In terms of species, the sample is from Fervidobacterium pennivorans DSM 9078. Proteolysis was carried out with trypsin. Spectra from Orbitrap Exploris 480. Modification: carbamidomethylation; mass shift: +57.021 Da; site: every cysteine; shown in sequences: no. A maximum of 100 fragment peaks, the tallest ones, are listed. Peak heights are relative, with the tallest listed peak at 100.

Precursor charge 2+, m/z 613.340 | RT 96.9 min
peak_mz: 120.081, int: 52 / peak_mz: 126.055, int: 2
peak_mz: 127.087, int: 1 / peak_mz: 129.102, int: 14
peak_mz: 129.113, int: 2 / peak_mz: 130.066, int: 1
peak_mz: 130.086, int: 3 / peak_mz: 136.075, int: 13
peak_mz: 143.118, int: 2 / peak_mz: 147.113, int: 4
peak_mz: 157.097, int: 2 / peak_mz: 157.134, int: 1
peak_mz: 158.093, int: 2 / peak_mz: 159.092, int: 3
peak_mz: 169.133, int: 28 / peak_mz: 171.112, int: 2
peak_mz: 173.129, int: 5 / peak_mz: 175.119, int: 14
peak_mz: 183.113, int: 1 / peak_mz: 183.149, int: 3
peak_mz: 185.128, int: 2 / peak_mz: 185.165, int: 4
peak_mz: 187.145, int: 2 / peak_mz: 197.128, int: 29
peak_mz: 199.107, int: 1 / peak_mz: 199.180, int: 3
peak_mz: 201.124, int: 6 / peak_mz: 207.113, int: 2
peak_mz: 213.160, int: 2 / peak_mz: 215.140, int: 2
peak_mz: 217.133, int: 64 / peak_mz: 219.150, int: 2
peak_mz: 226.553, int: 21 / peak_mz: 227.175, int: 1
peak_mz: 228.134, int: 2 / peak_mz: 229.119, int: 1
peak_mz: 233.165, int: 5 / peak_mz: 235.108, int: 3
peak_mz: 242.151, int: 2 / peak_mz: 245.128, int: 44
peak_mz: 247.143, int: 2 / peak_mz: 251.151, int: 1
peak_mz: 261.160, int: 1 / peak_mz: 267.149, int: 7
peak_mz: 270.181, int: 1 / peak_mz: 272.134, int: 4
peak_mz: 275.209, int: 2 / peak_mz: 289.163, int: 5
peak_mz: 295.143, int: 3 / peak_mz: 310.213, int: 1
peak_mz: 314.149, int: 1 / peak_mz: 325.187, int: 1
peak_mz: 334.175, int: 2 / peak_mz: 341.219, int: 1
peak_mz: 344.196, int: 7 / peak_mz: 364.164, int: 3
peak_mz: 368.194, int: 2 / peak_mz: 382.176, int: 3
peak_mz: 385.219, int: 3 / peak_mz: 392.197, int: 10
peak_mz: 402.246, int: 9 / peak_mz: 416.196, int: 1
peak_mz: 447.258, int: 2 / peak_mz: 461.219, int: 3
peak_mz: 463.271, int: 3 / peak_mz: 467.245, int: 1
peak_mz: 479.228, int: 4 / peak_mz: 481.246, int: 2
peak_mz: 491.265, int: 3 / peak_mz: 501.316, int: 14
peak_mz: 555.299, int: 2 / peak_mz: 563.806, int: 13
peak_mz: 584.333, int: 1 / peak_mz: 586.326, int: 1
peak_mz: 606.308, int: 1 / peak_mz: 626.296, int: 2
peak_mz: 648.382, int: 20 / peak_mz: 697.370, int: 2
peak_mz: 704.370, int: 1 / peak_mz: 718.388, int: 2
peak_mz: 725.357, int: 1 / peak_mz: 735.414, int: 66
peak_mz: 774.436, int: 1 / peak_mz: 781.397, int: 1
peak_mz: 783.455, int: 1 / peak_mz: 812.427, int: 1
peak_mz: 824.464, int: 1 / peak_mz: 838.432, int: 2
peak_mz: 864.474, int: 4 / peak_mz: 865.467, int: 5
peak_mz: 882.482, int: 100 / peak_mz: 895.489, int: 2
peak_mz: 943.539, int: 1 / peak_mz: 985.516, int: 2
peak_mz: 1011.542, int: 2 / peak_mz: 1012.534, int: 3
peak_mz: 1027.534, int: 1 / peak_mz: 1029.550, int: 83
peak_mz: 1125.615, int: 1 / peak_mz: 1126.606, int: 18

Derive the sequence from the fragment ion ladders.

A precursor at m/z 613.340 with charge 2+ means a neutral mass of 1224.665 Da.

Beginning at water plus a proton (19.018), read the y ions from the C-terminus:
y1 175.119: +156.101 = R
y2 289.163: +114.044 = N
y3 402.246: +113.083 = L/I
y4 501.316: +99.070 = V
y5 648.382: +147.066 = F
y6 735.414: +87.032 = S
y7 882.482: +147.068 = F
y8 1029.550: +147.068 = F
y9 1126.606: +97.056 = P
Final y -> MH+: 99.07 = V

b ladder as read from the N-terminus, with a proton (1.007) as the base:
b2 197.128: +196.121 = a gap (could be P + V, in either order)
b3 344.196: +147.068 = F
b4 491.265: +147.069 = F

Calculated mass 1224.666 Da; matched peptide VPFFSFVLNR. Caveat: nothing in these steps tells L from I.

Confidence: secure, 99%
Annotated peaks: {"120.08": "immonium F", "129.11": "immonium R", "158.09": "y1-NH3", "169.13": "a2", "175.12": "y1", "185.17": "internal VL-CO", "197.13": "b2", "207.11": "internal FS-CO", "213.16": "internal VL", "217.13": "internal PF-CO", "219.15": "internal FV-CO", "228.13": "internal LN", "235.11": "internal FS", "245.13": "internal PF", "247.14": "internal FV", "267.15": "internal FF-CO", "272.13": "y2-NH3", "289.16": "y2", "295.14": "internal FF", "334.18": "internal SFV", "344.20": "b3", "364.16": "internal FFS-H2O", "382.18": "internal FFS", "385.22": "y3-NH3", "392.20": "internal PFF", "402.25": "y3", "447.26": "internal SFVL", "463.27": "a4", "479.23": "internal PFFS", "481.25": "internal FSFV", "491.27": "b4", "501.32": "y4", "563.81": "y9++", "626.30": "internal PFFSF", "648.38": "y5", "718.39": "y6-NH3", "735.41": "y6", "864.47": "y7-H2O", "882.48": "y7", "1011.54": "y8-H2O", "1029.55": "y8", "1126.61": "y9"}